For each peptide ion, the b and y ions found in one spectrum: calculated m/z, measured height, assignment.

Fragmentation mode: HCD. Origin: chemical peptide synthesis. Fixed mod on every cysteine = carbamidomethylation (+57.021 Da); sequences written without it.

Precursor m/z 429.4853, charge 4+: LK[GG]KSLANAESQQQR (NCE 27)
(175.119,18%) y1
(303.178,46%) y2
(356.229,10%) b2
(378.242,6%) b6++
(431.236,100%) y3
(435.264,10%) b7++
(470.782,36%) b8++
(535.304,37%) b9++
(559.295,15%) y4
(578.820,19%) b10++
(646.327,26%) y5
(684.440,7%) b5
(755.477,14%) b6
(869.520,6%) b7
(940.557,4%) b8

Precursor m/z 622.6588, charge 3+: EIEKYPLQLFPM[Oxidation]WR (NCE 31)
(175.119,3%) y1
(243.134,5%) b2
(303.147,23%) y4++
(361.198,4%) y2
(376.681,8%) y5++
(380.697,2%) b6++
(500.271,2%) b4
(501.269,3%) b8++
(508.234,4%) y3
(602.321,3%) y9++
(605.286,100%) y4
(631.345,4%) b10++
(663.335,5%) b5
(683.852,3%) y10++
(747.900,3%) y11++
(752.355,33%) y5
(760.388,4%) b6
(812.421,4%) y12++
(865.439,28%) y6
(873.472,7%) b7
(993.497,9%) y7
(1001.530,7%) b8
(1114.614,3%) b9
(1203.634,5%) y9

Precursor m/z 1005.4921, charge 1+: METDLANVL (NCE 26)
(261.090,10%) b2
(345.213,3%) y3
(362.138,6%) b3
(477.165,19%) b4
(590.249,23%) b5
(661.286,35%) b6
(775.329,31%) b7
(874.398,100%) b8

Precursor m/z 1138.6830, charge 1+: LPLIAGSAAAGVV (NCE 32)
(211.144,61%) b2
(324.228,100%) b3
(345.213,1%) y4
(437.312,26%) b4
(508.349,21%) b5
(565.371,8%) b6
(574.320,2%) y7
(652.403,7%) b7
(723.440,13%) b8
(794.477,12%) b9
(865.514,5%) b10
(922.536,5%) b11
(1021.604,2%) b12

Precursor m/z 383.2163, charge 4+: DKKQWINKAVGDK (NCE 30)
(147.113,39%) y1
(209.618,6%) y4++
(244.129,13%) b2
(245.137,4%) y5++
(250.645,3%) b4++
(262.140,25%) y2
(309.184,4%) y6++
(319.161,100%) y3
(343.685,6%) b5++
(366.206,25%) y7++
(371.545,15%) b9+++
(372.224,8%) b3
(400.227,9%) b6++
(404.568,3%) b10+++
(418.230,79%) y4
(422.748,13%) y8++
(429.579,6%) y11+++
(457.248,7%) b7++
(461.917,4%) b12+++
(489.267,38%) y5
(500.283,11%) b4
(515.788,14%) y9++
(521.296,11%) b8++
(556.814,11%) b9++
(617.362,8%) y6
(686.362,6%) b5
(731.405,11%) y7
(799.446,7%) b6

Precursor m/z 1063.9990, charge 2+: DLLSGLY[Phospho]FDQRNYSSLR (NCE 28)
(175.119,29%) y1
(229.118,16%) b2
(288.203,8%) y2
(342.202,6%) b3
(375.235,7%) y3
(429.234,2%) b4
(462.267,14%) y4
(486.256,4%) b5
(512.270,45%) y8++
(569.784,5%) y9++
(599.340,6%) b6
(625.330,7%) y5
(643.318,14%) y10++
(739.373,9%) y6
(764.833,7%) y11++
(821.375,5%) y12++
(842.370,6%) b7
(849.885,21%) y13++
(893.401,32%) y14++
(949.943,20%) y15++
(989.438,6%) b8
(1006.485,100%) y16++
(1023.533,53%) y8
(1104.465,12%) b9
(1138.560,4%) y9
(1285.628,3%) y10
(1388.625,4%) b11
(1502.667,1%) b12
(1528.658,2%) y11
(1665.731,3%) b13
(1698.764,1%) y13

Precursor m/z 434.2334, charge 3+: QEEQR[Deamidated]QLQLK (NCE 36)
(147.113,100%) y1
(258.108,5%) b2
(260.197,52%) y2
(387.151,1%) b3
(388.255,9%) y3
(393.745,20%) y6++
(457.222,15%) b7++
(457.775,28%) y7++
(501.340,9%) y4
(522.296,23%) y8++
(577.794,13%) b9++
(586.817,6%) y9++
(672.295,2%) b5
(800.353,2%) b6
(913.437,21%) b7

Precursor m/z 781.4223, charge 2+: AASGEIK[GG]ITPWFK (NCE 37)
(143.081,20%) b2
(147.113,20%) y1
(230.114,6%) b3
(287.135,4%) b4
(294.181,47%) y2
(416.178,17%) b5
(480.261,18%) y3
(517.295,4%) y7++
(529.262,5%) b6
(573.837,2%) y8++
(577.313,100%) y4
(678.361,43%) y5
(771.400,4%) b7
(791.445,27%) y6
(985.531,2%) b9
(1033.583,24%) y7
(1146.667,9%) y8
(1275.710,2%) y9
(1332.731,3%) y10
(1419.763,2%) y11

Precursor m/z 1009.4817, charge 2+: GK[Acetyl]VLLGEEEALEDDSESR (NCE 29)
(175.119,6%) y1
(228.134,90%) b2
(262.151,6%) y2
(327.203,91%) b3
(440.287,36%) b4
(478.226,21%) y4
(553.371,16%) b5
(593.253,19%) y5
(708.279,7%) y6
(837.322,25%) y7
(950.406,20%) y8
(1021.443,23%) y9
(1150.486,21%) y10
(1279.528,18%) y11
(1408.571,18%) y12
(1465.593,100%) y13
(1578.677,47%) y14
(1691.761,17%) y15